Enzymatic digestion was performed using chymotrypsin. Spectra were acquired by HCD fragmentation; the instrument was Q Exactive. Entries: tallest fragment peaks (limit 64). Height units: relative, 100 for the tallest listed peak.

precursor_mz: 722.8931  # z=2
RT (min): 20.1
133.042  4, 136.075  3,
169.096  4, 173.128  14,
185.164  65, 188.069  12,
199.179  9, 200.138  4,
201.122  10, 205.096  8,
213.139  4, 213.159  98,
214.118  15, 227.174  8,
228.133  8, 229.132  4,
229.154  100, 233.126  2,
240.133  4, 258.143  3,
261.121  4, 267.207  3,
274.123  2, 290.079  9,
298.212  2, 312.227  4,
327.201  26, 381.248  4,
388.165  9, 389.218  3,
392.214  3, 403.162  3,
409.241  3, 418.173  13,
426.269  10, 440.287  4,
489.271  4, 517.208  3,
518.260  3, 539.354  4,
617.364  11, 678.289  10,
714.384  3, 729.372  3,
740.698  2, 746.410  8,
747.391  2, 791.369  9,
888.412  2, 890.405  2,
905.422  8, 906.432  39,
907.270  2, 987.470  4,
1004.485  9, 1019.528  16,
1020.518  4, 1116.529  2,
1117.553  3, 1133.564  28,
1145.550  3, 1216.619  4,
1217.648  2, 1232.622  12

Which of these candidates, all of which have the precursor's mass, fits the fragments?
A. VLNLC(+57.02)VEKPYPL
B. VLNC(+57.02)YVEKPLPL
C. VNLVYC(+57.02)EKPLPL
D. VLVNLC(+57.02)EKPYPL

D.

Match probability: 0.99
Labelled peaks: 229.154 -> y2+; 392.214 -> y3+; 489.271 -> y4+; 617.364 -> y5+; 746.410 -> y6+; 906.432 -> y7+; 1019.528 -> y8+; 1133.564 -> y9+; 1232.622 -> y10+; 213.159 -> b2+; 312.227 -> b3+; 426.269 -> b4+; 539.354 -> b5+; 1216.619 -> b10+; 729.372 -> y6-NH3+; 888.412 -> y7-H2O+; 1116.529 -> y9-NH3+; 409.241 -> b4-NH3+; 185.164 -> a2+; 714.384 -> precursor-NH3++; 200.138 -> int. NL-CO; 214.118 -> int. VN; 228.133 -> int. NL; 233.126 -> int. PY-CO; 240.133 -> int. EK-H2O; 258.143 -> int. EK; 261.121 -> int. PY; 274.123 -> int. LC(+57.02); 290.079 -> int. C(+57.02)E; 327.201 -> int. LVN; 388.165 -> int. NLC(+57.02); 389.218 -> int. KPY; 403.162 -> int. LC(+57.02)E; 418.173 -> int. C(+57.02)EK; 440.287 -> int. LVNL; 517.208 -> int. NLC(+57.02)E; 518.260 -> int. EKPY; 133.042 -> imm(C(cam)); 136.075 -> imm(Y)